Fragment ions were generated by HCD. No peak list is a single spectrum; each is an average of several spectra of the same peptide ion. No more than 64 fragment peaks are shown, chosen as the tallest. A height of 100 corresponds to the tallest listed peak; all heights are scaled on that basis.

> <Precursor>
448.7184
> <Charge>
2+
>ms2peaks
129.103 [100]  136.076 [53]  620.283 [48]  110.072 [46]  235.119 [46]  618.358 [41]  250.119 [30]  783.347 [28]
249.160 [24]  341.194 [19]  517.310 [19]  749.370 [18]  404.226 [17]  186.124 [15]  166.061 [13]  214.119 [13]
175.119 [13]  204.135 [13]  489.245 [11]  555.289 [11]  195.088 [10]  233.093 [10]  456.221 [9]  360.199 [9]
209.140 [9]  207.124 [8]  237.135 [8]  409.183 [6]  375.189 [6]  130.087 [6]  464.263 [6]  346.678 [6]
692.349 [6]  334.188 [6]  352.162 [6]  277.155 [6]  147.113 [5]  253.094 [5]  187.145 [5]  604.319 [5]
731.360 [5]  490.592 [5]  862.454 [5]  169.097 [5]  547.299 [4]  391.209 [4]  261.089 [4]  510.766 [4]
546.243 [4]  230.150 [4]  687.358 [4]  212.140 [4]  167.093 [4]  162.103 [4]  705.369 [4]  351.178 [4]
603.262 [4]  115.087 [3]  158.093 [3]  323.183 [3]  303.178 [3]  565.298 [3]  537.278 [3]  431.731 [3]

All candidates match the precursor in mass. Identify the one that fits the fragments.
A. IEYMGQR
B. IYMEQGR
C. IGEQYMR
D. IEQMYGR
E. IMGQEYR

Answer: B (IYMEQGR).

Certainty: 99%
Ion assignments:
136.076	imm Y
620.283	y5
783.347	y6
249.160	a2
175.119	y1
489.245	y4
360.199	y3
277.155	b2
603.262	y5-NH3
158.093	y1-NH3